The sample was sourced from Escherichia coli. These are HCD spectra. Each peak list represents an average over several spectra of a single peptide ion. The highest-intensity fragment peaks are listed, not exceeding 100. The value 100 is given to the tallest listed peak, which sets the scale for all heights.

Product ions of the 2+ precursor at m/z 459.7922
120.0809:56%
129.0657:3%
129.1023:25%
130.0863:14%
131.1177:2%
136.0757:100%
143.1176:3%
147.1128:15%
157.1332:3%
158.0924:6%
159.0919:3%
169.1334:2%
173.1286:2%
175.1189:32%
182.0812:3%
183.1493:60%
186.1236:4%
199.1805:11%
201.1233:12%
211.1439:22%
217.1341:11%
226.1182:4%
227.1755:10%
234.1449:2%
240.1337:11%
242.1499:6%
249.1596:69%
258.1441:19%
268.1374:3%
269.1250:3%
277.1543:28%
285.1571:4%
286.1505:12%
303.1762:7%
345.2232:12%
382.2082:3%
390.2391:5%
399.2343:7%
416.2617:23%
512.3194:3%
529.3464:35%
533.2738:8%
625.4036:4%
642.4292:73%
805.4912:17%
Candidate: LYLLLQR - 99%
Mods: none; Formula: C44H75N11O10; Protein: Low affinity potassium transport system protein Kup (kup, P63183); Location: 591-597; Taxon: Escherichia coli
Interpreted peaks:
175.1189 y1
303.1762 y2
416.2617 y3
529.3464 y4
642.4292 y5
805.4912 y6
277.1543 b2
390.2391 b3
158.0924 y1-NH3
286.1505 y2-NH3
399.2343 y3-NH3
512.3194 y4-NH3
625.4036 y5-NH3
249.1596 a2
199.1805 int. LL-CO
227.1755 int. LL
242.1499 int. LQ
136.0757 Imm-Y